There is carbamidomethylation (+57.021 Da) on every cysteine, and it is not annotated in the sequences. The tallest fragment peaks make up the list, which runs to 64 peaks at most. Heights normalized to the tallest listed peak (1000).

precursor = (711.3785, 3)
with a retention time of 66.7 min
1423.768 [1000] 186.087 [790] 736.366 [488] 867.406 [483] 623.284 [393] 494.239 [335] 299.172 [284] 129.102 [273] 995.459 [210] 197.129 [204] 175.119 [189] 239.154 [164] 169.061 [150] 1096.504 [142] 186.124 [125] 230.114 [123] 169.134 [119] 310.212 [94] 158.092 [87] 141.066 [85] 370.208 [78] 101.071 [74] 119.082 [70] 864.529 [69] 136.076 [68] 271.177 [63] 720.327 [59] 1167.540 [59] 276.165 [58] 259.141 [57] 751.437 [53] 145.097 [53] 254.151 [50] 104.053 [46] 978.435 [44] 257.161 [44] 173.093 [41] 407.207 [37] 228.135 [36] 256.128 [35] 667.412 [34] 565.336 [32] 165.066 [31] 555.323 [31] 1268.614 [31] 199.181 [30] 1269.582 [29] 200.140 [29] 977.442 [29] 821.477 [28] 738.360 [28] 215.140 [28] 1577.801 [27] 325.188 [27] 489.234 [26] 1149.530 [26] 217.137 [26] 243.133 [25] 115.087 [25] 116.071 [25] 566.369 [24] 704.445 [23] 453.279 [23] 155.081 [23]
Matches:
* ANIAGKPVITATQMLESMTR [99%]
Elemental formula: C90H158N26O29S2
Precursor mass error: +0.3 ppm
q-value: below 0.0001
Measured neutral mass: 2131.114 Da
Ion assignments:
imm(Q): 101.071
imm(M): 104.053
TA-CO internal: 145.097
TA-H2O internal: 155.081
a2: 158.092
b2-NH3: 169.061
PV-CO internal: 169.134
TA internal: 173.093
y1: 175.119
b2: 186.087
GK internal: 186.124
PV internal: 197.129
NI-CO internal: 200.140
IT internal: 215.140
NI internal: 228.135
TQ internal: 230.114
LE internal: 243.133
AGK internal: 257.161
y2-NH3: 259.141
a3: 271.177
y2: 276.165
b3: 299.172
PVI internal: 310.212
b4: 370.208
y3: 407.207
y8-H2O 2+: 489.234
y4: 494.239
b6: 555.323
y5: 623.284
y6: 736.366
b8: 751.437
b9: 864.529
y7: 867.406
y8-NH3: 978.435
y8: 995.459
y9: 1096.504
y10-H2O: 1149.530
y10: 1167.540
y14: 1577.801

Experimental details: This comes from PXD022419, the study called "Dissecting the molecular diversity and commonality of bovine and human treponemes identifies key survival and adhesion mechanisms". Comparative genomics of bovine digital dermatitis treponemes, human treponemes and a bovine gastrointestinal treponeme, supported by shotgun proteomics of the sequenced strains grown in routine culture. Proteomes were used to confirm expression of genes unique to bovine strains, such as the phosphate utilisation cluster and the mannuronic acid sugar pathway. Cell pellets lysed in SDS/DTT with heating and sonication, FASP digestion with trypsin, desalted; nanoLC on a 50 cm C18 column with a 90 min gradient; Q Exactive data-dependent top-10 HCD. The protease here was trypsin. The experiment used Q Exactive as its mass spectrometer.